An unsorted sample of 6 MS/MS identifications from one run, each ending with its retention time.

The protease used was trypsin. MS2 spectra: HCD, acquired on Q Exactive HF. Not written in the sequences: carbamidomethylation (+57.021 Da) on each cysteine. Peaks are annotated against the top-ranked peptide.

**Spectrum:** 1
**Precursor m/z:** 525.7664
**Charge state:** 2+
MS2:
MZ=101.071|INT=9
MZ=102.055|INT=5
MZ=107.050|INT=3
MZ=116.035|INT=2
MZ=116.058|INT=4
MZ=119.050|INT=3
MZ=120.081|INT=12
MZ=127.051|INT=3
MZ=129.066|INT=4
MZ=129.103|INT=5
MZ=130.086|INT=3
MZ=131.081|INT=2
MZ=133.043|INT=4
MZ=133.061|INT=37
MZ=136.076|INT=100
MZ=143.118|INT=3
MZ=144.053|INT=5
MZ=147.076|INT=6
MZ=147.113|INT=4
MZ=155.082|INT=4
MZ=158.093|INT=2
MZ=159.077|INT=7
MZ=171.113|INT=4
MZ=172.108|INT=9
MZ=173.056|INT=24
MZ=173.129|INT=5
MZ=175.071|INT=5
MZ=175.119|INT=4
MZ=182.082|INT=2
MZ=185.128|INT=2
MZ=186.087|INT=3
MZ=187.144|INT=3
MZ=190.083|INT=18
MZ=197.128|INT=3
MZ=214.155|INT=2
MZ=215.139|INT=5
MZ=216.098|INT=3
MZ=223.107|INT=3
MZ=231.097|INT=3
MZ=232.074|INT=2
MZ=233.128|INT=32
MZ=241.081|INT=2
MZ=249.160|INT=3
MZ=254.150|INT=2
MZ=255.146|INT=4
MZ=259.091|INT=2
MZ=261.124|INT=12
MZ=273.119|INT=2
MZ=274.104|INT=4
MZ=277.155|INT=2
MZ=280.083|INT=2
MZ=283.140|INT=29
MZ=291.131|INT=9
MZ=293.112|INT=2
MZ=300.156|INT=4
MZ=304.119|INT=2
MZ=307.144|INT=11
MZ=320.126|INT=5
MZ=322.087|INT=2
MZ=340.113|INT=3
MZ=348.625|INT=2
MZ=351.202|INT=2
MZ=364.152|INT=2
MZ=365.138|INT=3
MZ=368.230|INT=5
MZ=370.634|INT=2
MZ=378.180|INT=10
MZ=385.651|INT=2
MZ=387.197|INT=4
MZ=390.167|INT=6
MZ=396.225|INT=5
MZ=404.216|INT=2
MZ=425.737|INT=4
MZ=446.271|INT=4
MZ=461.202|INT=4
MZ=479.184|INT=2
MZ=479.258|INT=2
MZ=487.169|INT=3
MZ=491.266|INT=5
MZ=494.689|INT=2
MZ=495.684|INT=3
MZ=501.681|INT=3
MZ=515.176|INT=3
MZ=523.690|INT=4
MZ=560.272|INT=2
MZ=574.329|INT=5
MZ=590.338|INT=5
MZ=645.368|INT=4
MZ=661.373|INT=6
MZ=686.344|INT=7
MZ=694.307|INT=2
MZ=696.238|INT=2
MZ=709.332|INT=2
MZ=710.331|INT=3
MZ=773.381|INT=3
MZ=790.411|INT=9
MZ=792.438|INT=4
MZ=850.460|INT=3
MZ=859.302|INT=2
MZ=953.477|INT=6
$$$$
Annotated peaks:
102.055 → imm(E)
129.103 → y1-H2O
130.086 → y1-NH3
133.043 → imm(C(cam))
136.076 → imm(Y)
147.113 → y1
233.128 → a2
261.124 → b2
300.156 → int EAV
307.144 → y2
364.152 → int YEA
378.180 → y3
387.197 → y7-NH3(2+)
390.167 → b3
461.202 → b4
491.266 → y4
560.272 → b5
590.338 → y5
661.373 → y6
773.381 → y7-NH3
790.411 → y7
953.477 → y8
Top hit: PYEAVIACK
Probability: 99%
Recorded at 22.7 min

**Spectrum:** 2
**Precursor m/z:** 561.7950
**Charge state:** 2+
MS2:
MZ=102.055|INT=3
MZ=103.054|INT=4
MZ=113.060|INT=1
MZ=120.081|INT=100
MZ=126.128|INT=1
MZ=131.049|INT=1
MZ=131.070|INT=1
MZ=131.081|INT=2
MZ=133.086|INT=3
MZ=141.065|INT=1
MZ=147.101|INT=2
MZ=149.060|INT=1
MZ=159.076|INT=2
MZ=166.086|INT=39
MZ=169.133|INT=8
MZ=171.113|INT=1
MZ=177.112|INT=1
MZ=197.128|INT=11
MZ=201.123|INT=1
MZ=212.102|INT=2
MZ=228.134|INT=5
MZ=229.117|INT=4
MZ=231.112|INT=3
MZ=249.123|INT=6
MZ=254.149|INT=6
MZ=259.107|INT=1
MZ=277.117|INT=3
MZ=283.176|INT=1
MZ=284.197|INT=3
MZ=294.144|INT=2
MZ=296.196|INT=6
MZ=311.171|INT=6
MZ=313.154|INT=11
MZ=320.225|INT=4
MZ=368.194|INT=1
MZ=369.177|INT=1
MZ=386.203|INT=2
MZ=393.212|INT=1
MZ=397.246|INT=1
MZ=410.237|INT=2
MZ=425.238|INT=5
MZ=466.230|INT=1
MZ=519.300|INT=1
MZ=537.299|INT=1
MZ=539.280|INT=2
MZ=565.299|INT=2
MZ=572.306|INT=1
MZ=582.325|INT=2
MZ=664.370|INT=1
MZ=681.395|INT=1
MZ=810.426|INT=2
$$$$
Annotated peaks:
102.055 → imm(E)
120.081 → imm(F)
131.081 → a2
141.065 → b2-H2O
159.076 → b2
166.086 → y1
169.133 → int PV-CO
197.128 → int PV
201.123 → int VE-CO
212.102 → int NP
228.134 → int IN
229.117 → int VE
249.123 → int EF-CO
254.149 → b3-H2O
259.107 → int EF-H2O
277.117 → int EF
296.196 → int PVV
311.171 → int NPV
313.154 → y2
368.194 → b4-H2O
369.177 → b4-NH3
386.203 → b4
410.237 → int NPVV
425.238 → int PVVE
466.230 → b5-NH3
565.299 → b6-NH3
572.306 → int PVVEF
582.325 → b6
664.370 → b7-NH3
681.395 → b7
Top hit: GTINPVVEFF
Probability: 99%
Recorded at 51.5 min

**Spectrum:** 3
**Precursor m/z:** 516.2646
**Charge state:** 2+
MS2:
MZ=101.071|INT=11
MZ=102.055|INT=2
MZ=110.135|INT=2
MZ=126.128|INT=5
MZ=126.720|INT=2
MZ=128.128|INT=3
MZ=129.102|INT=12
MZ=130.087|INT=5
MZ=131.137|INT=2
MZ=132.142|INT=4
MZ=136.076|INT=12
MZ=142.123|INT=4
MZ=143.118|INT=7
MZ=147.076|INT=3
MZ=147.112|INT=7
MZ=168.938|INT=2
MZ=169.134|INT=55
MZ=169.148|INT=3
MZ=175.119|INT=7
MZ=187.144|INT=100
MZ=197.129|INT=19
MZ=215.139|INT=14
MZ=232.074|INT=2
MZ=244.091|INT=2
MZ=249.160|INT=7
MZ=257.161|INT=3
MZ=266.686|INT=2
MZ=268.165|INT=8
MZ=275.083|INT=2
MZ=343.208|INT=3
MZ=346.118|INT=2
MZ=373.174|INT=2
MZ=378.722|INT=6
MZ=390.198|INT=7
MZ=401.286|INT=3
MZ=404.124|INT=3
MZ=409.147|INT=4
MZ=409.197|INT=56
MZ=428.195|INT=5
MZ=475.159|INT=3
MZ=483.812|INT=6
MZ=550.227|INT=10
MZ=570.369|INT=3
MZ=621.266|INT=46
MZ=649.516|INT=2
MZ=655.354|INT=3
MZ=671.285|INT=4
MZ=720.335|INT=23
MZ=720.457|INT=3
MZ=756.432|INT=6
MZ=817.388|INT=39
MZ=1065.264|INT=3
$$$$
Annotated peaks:
102.055 → imm(E)
129.102 → y1-H2O
130.087 → y1-NH3
147.112 → y1
187.144 → a2
197.129 → b2-H2O
215.139 → b2
232.074 → int AC
244.091 → int NE
268.165 → int PVA
275.083 → int CN
346.118 → int ACN
373.174 → y3-NH3
390.198 → y3
404.124 → int CNE
409.197 → y7(2+)
428.195 → int PVAC
475.159 → int ACNE
550.227 → y4
621.266 → y5
671.285 → int PVACNE
720.335 → y6
817.388 → y7
Top hit: TLPVACNEK
Probability: 99%
Recorded at 15.7 min

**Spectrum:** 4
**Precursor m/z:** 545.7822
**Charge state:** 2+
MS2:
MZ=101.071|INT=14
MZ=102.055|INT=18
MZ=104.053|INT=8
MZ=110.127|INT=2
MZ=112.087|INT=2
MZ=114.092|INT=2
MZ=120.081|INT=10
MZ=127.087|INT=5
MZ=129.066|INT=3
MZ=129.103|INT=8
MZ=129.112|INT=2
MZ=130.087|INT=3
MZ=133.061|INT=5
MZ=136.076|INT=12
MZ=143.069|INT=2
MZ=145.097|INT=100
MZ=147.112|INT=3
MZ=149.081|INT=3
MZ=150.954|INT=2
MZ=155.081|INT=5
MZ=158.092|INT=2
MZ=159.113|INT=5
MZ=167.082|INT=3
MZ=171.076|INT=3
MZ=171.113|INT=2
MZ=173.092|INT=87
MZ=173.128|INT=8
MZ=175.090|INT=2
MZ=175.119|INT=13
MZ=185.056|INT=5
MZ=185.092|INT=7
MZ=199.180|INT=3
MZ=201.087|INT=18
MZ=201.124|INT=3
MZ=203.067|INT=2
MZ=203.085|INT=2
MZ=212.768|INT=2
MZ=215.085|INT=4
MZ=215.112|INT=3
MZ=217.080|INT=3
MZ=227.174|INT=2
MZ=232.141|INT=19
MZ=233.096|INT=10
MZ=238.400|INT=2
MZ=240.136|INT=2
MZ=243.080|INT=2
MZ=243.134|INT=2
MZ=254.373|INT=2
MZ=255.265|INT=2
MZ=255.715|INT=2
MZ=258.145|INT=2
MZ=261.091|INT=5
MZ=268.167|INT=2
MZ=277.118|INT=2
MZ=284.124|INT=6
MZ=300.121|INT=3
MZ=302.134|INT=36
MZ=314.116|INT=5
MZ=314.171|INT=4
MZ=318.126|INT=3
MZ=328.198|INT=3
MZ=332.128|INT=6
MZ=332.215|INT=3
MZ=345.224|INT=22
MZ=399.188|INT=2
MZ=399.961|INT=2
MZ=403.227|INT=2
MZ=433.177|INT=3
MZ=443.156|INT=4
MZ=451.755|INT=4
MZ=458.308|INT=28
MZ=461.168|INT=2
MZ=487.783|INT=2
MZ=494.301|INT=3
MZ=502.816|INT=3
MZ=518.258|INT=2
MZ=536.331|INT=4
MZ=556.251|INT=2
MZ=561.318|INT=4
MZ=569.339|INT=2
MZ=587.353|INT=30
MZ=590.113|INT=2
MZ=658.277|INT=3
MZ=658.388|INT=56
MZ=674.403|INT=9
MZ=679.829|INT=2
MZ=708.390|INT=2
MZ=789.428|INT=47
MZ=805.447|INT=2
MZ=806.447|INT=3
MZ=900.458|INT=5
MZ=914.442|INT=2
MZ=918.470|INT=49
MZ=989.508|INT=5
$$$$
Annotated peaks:
102.055 → imm(E)
104.053 → imm(M)
112.087 → imm(R-NH3)
129.112 → imm(R)
145.097 → a2
155.081 → b2-H2O
158.092 → y1-NH3
171.113 → int LG
173.092 → b2
175.090 → int MA-CO
175.119 → y1
199.180 → int IL-CO
201.087 → int AE
203.085 → int MA
215.112 → y2-NH3
227.174 → int IL
232.141 → y2
233.096 → int EM-CO
243.080 → int EM-H2O
243.134 → int EI
261.091 → int EM
284.124 → b3-H2O
302.134 → b3
314.116 → int AEM-H2O
314.171 → int AEI
328.198 → y3-NH3
332.128 → int AEM
345.224 → y3
433.177 → b4
458.308 → y4
461.168 → int EMAE
569.339 → y5-H2O
587.353 → y5
658.388 → y6
789.428 → y7
900.458 → y8-H2O
918.470 → y8
989.508 → y9
Top hit: TAEMAEILGR
Probability: 99%
Recorded at 37.2 min

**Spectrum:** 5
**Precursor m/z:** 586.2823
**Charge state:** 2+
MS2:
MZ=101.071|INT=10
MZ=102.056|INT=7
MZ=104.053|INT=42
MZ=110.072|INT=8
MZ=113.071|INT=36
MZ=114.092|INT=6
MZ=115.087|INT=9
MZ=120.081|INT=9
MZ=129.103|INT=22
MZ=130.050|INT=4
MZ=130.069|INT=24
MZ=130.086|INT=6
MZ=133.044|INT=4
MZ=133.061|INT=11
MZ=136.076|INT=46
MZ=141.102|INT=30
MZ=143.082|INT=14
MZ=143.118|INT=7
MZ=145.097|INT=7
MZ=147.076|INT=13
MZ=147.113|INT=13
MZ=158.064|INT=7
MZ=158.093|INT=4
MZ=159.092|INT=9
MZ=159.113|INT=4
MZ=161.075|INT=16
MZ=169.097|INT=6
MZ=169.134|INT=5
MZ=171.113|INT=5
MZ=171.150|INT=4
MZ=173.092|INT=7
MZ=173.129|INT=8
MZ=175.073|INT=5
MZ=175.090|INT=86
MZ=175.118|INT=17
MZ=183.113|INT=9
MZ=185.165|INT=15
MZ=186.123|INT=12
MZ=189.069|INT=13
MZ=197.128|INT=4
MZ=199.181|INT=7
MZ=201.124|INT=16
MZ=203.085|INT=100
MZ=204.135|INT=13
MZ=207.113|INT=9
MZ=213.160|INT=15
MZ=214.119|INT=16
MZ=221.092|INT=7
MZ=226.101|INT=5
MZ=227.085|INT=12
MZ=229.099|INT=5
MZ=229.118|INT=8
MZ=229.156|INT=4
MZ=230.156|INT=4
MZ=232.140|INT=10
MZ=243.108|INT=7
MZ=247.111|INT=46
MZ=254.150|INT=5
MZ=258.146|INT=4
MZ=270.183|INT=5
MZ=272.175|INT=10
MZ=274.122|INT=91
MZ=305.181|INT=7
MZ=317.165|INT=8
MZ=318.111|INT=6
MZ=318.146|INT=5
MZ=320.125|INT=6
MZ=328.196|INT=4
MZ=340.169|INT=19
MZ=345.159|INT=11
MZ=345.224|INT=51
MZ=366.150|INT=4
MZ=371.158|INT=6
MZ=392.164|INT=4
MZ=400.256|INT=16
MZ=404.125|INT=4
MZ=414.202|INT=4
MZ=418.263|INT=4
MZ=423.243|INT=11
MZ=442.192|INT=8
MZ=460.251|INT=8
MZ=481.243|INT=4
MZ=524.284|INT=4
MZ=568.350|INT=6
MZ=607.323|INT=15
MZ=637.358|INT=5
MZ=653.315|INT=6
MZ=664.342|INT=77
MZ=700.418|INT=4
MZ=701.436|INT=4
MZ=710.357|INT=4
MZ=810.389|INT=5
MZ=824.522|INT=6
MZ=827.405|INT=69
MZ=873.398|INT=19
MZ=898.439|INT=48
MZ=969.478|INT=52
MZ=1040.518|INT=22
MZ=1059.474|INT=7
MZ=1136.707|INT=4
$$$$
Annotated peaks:
104.053 → imm(M)
115.087 → int AA-CO
120.081 → imm(F)
136.076 → imm(Y)
143.082 → int AA
143.118 → int IG-CO
158.093 → y1-NH3
171.113 → int IG
175.090 → a2
175.118 → y1
201.124 → int DI-CO
203.085 → b2
214.119 → int AAA
221.092 → int YG
229.118 → int DI
232.140 → y2
274.122 → b3
317.165 → a4
320.125 → int GFD
328.196 → y3-NH3
345.159 → b4
345.224 → y3
414.202 → y7(2+)
460.251 → y4
607.323 → y5
664.342 → y6
827.405 → y7
898.439 → y8
969.478 → y9
1040.518 → y10
Top hit: MAAAYGFDIGR
Probability: 99%
Recorded at 39.4 min

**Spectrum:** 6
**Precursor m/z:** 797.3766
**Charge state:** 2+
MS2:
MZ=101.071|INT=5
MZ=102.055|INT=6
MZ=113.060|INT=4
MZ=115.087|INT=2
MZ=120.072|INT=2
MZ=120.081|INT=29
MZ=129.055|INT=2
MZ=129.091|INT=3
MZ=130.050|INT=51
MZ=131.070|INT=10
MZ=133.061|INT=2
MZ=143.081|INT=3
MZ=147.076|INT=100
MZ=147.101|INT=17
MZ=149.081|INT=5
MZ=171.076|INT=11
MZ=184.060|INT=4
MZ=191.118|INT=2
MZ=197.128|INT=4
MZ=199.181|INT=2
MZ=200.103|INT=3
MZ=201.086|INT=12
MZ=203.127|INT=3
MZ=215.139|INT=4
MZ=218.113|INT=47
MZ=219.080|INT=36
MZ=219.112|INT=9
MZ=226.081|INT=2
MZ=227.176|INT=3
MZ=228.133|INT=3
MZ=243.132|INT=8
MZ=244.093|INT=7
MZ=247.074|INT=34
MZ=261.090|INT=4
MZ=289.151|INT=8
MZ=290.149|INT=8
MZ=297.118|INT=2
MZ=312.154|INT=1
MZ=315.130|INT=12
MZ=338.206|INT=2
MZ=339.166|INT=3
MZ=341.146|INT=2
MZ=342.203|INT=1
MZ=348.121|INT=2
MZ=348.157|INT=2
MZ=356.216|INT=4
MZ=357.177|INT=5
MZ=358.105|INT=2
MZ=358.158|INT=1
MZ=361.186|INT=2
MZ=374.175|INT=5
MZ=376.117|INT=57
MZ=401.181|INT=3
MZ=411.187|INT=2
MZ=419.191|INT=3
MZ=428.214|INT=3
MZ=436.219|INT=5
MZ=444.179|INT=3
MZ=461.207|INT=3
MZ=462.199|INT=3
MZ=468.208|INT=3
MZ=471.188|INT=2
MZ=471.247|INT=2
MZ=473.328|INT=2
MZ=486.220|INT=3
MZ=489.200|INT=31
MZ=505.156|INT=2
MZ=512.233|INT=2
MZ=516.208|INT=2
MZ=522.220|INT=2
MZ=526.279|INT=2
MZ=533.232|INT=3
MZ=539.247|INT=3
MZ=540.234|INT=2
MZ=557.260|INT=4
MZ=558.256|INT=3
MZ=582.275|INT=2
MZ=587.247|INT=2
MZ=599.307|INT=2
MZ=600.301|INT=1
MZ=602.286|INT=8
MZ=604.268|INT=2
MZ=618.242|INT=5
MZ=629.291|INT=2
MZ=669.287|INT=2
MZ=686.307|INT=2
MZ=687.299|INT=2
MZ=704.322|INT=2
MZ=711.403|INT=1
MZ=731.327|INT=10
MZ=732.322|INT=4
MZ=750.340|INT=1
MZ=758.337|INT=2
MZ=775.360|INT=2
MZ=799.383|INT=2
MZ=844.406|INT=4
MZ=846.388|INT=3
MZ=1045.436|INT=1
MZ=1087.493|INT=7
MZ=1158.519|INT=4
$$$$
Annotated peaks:
101.071 → imm(Q)
102.055 → imm(E)
115.087 → int AA-CO
120.081 → imm(F)
130.050 → y1-NH3
143.081 → int AA
147.076 → y1
191.118 → int AF-CO
199.181 → int LI-CO
200.103 → y2-H2O
201.086 → y2-NH3
215.139 → int EL-CO
218.113 → y2
219.080 → a2
219.112 → int AF
226.081 → int NE-H2O
227.176 → int LI
228.133 → int LN
243.132 → int EL
244.093 → int NE
247.074 → b2
261.090 → int ME
289.151 → y3
290.149 → int AFA
297.118 → int NEA-H2O
315.130 → int NEA
338.206 → int ELI-H2O
339.166 → int ELN-H2O
348.121 → a3
348.157 → int EAF
356.216 → int ELI
357.177 → int ELN
358.105 → b3-H2O
361.186 → int AFAA
374.175 → int MEL
376.117 → b3
419.191 → y4-NH3
428.214 → int LNEA
436.219 → y4
461.207 → a4
462.199 → int NEAF
471.188 → b4-H2O
486.220 → int ELNE
489.200 → b4
602.286 → b5
731.327 → b6
750.340 → y7
844.406 → b7
1087.493 → b9
Top hit: DMELIELNEAFAAQ
Probability: 99%
Recorded at 51.1 min